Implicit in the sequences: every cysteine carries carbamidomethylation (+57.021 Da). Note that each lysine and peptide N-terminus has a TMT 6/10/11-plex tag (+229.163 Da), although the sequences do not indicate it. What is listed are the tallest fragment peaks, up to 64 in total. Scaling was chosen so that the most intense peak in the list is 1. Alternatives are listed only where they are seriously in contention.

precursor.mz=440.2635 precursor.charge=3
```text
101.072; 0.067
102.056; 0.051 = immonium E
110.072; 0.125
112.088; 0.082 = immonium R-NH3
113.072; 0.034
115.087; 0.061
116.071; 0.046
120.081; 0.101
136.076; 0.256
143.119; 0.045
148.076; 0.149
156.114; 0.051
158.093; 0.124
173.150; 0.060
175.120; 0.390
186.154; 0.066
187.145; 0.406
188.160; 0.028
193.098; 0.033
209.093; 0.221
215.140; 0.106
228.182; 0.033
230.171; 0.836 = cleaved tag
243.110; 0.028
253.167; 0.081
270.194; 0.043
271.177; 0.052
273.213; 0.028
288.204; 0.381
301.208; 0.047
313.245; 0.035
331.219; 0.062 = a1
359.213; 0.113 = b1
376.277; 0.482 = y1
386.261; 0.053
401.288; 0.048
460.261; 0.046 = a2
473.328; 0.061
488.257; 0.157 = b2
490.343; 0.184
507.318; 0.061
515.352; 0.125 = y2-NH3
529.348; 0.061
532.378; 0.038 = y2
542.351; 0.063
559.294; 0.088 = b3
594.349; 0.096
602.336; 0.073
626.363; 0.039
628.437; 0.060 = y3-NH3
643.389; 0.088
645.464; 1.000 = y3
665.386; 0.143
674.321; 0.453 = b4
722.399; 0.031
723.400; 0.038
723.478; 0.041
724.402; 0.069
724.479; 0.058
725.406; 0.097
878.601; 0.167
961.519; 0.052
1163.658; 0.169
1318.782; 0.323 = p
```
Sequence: EEADIRK
Probability correct: 99%
Mods: only the fixed ones
Matched intensity: 45%
Bonds covered: 6 of 6
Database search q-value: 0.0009
Neutral mass: 1317.769 Da
Residues the ladder does not order: none

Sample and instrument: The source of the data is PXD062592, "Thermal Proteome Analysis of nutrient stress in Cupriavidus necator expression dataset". This one is from Cupriavidus necator H16. Experimental condition: strain: H16; material: cells. Proteins were subjected to digestion with trypsin. Data acquired on Q Exactive. The software merged each recognised isotope cluster into one peak at charge 1.